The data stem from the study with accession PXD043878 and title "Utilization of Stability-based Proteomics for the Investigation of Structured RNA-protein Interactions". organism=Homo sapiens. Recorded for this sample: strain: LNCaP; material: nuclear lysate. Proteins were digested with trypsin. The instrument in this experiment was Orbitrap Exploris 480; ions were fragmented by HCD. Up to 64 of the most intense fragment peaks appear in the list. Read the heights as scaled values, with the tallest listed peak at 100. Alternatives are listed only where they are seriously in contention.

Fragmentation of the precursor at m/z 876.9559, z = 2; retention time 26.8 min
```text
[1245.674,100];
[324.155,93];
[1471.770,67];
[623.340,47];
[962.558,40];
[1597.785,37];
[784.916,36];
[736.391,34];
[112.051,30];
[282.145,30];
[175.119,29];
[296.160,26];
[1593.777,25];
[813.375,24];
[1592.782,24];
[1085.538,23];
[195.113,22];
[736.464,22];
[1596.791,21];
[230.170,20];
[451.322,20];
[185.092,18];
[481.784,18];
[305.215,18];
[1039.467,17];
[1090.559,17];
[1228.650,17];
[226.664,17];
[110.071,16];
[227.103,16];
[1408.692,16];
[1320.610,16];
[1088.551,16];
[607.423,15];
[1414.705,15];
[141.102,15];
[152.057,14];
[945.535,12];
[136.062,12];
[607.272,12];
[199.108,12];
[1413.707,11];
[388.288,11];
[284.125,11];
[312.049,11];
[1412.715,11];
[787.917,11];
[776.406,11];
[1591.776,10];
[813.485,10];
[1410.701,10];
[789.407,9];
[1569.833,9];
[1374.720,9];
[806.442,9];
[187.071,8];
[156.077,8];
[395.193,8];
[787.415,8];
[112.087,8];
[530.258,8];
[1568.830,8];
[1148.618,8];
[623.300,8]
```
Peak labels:
mz,ion
451.322,y1
607.423,y2
736.464,y3
962.558,y5
1148.618,y7
1245.674,y8
623.340,y8²⁺
1374.720,y9
1471.770,y10
736.391,y10²⁺
1568.830,y11
784.916,y11²⁺
185.092,b2
282.145,b3
945.535,y5-NH3
1228.650,y8-NH3
776.406,y11-NH3²⁺
284.125,internal EPG
324.155,internal PPE
395.193,internal APPE
607.272,internal PPEPGE
112.087,imm R-NH3
305.215,intact tag
1569.833,y11+i
Potential peptides:
- [Acetyl]-AAPPEPGEPEERK[TMTpro]: 0.99
Modified residues: acetylation on the N-terminus and a TMTpro tag on K13 | Error: -2.4 ppm | Cleavages seen: 9 of 12 | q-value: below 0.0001 | Protein: Cytochrome c oxidase assembly protein COX20, mitochondrial (COX20, Q5RI15) | Protein positions: 2-14 | Species: Homo sapiens | Residues the ladder does not order: A1-A2, G7-E8, P9-E10